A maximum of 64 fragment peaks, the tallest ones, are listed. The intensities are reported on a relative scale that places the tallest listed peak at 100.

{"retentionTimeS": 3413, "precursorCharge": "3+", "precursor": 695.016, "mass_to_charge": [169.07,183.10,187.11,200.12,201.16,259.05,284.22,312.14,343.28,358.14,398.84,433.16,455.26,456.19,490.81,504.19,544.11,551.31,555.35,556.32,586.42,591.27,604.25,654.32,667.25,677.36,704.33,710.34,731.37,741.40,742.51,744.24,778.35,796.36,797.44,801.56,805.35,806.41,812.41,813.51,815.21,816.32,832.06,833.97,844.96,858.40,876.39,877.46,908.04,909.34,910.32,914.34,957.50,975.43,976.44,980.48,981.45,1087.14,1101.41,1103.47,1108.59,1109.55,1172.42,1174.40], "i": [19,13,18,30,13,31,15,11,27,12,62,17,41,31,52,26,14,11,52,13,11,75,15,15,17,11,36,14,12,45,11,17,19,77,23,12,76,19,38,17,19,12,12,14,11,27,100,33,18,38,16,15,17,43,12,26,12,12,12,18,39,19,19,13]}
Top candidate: EEVPEGMEEAAVASVVLPAR, 0.99
Modified residues: none
Chemical formula: C89H147N23O32S
Calculated mass: 2082.0303 Da
Explained intensity: 28%
Cleavages seen: 10 of 19
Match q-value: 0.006
From protein: Bcl-2-like protein 13 (BCL2L13, Q9BXK5)
Residues: 313-332
Protein's organism: Homo sapiens
Observed mass: 2082.026 Da
Residues whose order the peaks leave open: E5-A10, V16-L17, P18-R20
What each peak is: 805.35 b16-H2O++; 555.35 y5; 741.40 y7; 455.26 b4; 812.41 y8; 259.05 b2; 343.28 y3; 1172.42 b11; 815.21 y16++; 744.24 a7; 813.51 y8 iso1; 654.32 y6; 556.32 y5 iso1; 358.14 b3; 1101.41 b10; 551.31 b10++; 742.51 y7 iso1

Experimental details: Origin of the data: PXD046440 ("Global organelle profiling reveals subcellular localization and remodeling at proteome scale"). The study's record names Homo sapiens and Human coronavirus OC43. Sample details: strain: HEK293; material: cells. Protease for the digest: trypsin. Fragmentation was carried out by HCD, with Orbitrap Fusion Lumos as the instrument. Fragments were measured at unit resolution, so match them within 0.5 m/z.